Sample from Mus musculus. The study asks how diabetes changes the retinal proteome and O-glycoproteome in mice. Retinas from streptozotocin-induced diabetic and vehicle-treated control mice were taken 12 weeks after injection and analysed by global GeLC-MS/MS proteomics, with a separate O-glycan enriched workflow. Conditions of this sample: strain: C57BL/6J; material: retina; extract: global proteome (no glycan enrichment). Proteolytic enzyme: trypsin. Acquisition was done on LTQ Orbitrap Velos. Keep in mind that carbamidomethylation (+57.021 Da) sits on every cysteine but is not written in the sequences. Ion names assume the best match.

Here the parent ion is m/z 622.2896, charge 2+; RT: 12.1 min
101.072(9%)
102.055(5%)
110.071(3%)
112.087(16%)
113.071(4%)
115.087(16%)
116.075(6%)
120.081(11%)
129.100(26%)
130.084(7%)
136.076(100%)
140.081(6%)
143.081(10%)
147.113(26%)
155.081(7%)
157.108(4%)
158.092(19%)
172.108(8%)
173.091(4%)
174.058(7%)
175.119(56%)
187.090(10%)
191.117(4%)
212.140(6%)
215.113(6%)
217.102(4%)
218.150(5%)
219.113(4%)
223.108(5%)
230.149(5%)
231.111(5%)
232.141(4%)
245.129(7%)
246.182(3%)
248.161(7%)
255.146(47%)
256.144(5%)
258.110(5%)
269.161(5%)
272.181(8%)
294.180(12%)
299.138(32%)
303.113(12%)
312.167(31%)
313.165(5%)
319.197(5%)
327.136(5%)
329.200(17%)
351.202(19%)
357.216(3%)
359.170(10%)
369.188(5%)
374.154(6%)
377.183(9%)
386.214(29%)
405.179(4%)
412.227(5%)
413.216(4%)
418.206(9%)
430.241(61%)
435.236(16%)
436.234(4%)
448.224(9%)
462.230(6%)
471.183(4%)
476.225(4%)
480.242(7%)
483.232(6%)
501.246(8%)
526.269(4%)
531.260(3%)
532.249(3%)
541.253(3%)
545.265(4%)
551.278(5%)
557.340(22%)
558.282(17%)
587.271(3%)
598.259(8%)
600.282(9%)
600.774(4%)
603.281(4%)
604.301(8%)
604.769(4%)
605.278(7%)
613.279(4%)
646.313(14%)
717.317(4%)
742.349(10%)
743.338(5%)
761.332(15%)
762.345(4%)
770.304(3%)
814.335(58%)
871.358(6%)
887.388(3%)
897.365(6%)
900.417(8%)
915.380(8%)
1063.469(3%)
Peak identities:
m/z 175.119: y1 +R
m/z 232.141: y2 +G
m/z 430.241: y4 +TP
m/z 545.265: y5 +D
m/z 646.313: y6 +T
m/z 761.332: y7 +D
m/z 327.136: b2 +YY
m/z 483.232: b3 +R
m/z 598.259: b4 +D
m/z 814.335: b6 +TD
m/z 915.380: b7 +T
m/z 157.108: y1-H2O
m/z 158.092: y1-NH3
m/z 215.113: y2-NH3
m/z 312.167: y3-NH3
m/z 412.227: y4-H2O
m/z 413.216: y4-NH3
m/z 743.338: y7-H2O
m/z 900.417: y8-NH3
m/z 1063.469: y9-NH3
m/z 532.249: y9-NH3 2+
m/z 897.365: b7-H2O
m/z 299.138: a2
m/z 887.388: a7
m/z 613.279: prec-H2O 2+
m/z 155.081: internal-PG
m/z 112.087: immonium R-NH3
m/z 136.076: immonium Y
Sequence: YYRDTDTPGR
Est. probability: 99%
Calculated monoisotopic mass: 1242.5629 Da | Mass error: +1.4 ppm | Explained intensity: 45% | Backbone bonds with an ion: 8 of 9 | Protein's organism: Mus musculus | Measured neutral mass: 1242.565 Da